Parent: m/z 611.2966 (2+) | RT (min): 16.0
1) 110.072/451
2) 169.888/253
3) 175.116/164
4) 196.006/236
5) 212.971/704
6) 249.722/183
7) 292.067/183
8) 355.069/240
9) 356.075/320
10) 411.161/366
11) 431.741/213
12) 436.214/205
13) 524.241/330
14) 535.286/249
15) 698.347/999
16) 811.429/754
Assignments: 698.347 [y(6)]; 811.429 [y(7)]; 110.072 [Imm-H]; 411.161 [b(4)]; 524.241 [b(5)]; 535.286 [y(5)]; 436.214 [y(4)]; 175.116 [y(1)]
What it could be:
1. SEGHLYVSSSR: confident
Modifications: none; Chemical formula: C51H80N16O19; Calculated monoisotopic mass: 1220.5786 Da; Error: +0.1 ppm; Explained intensity: 60%; Bond coverage: 5 of 10; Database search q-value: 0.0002; Species: Bos taurus; Observed mass: 1220.579 Da; Order not shown by the fragments: S1-H4

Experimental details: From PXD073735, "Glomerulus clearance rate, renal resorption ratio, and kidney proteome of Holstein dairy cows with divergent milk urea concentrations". This sample is of Bos taurus origin. Sample details: strain: German Holstein; material: kidney cortex and medulla; medium: total mixed ration, 15% crude protein. Digestion of the proteins employed trypsin. Mass spectrometer: Q Exactive HF.